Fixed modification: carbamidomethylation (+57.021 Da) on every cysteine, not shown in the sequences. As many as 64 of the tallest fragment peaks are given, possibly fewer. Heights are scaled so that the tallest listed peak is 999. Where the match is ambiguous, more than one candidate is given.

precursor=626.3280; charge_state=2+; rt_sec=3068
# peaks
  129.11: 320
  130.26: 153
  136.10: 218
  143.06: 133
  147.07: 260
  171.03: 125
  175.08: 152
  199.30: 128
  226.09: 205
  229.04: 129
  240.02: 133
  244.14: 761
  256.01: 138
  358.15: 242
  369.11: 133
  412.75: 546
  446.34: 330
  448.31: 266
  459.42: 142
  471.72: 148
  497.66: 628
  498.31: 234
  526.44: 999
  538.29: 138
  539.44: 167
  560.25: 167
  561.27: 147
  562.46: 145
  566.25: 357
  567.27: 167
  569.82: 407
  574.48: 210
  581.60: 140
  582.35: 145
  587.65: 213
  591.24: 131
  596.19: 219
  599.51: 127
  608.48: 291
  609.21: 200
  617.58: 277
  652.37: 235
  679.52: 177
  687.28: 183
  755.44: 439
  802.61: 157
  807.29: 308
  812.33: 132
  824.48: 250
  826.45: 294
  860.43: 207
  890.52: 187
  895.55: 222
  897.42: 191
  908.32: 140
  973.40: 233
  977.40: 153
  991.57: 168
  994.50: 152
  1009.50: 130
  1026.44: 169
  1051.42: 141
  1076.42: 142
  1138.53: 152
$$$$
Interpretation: LSGPAAGHDWLK, probability 99%
Modified residues: none | Chemical formula: C57H86N16O16 | Calculated mass: 1250.6408 Da | Precursor error: +0.5 ppm | Explained intensity: 30% | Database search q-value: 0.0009 | Neutral mass: 1250.641 Da
Assignments:
- y1-H2O, 129.11
- y1, 147.07
- y3, 446.34
- y9++, 497.66
- y10++, 526.44
- y11++, 569.82
- parent-H2O++, 617.58
- y6, 755.44
- y7, 826.45
- y8, 897.42
- y9, 994.50
- y11, 1138.53

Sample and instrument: The protease here was trypsin. Data were collected with HCD fragmentation on Orbitrap Fusion. MS2 resolution: low (0.5 m/z tolerance).